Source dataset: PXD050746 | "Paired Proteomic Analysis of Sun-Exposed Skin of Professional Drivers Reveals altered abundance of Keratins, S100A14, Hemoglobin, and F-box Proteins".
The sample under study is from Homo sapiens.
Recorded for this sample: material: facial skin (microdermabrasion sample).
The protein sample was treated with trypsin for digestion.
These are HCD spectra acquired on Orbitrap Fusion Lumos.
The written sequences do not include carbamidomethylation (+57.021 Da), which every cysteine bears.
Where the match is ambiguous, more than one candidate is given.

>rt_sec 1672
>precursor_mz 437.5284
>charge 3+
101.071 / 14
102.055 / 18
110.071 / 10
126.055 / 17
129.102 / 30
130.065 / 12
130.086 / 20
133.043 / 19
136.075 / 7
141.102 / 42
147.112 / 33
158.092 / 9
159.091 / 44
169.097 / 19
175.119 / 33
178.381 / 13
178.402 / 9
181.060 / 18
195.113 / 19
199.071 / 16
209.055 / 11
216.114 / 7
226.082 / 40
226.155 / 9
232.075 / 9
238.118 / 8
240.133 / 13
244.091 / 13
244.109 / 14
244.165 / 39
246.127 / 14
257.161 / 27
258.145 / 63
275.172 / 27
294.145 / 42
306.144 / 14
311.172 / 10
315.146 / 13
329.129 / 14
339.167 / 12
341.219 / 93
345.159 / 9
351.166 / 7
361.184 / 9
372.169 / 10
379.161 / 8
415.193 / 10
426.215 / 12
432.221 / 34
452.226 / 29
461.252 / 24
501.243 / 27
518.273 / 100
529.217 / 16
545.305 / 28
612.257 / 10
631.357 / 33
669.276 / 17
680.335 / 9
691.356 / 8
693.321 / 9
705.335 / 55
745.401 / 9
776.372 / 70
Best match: GHGYGGLGCGYGR [fairly confident]
Monoisotopic mass: 1309.5622 Da
Precursor mass error: +0.9 ppm
Intensity explained: 10%
Bond coverage: 5 of 12
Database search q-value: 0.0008
Protein: Keratin-associated protein 20-2 (KRTAP20-2, Q3LI61)
Residues: 29-41
Precursor neutral mass: 1309.563 Da
Labelled peaks:
110.071 imm. H
133.043 imm. C(cam)
136.075 imm. Y
158.092 y(1)-17
175.119 y(1)
452.226 y(4)
529.217 b(6)
612.257 y(5)
669.276 y(6)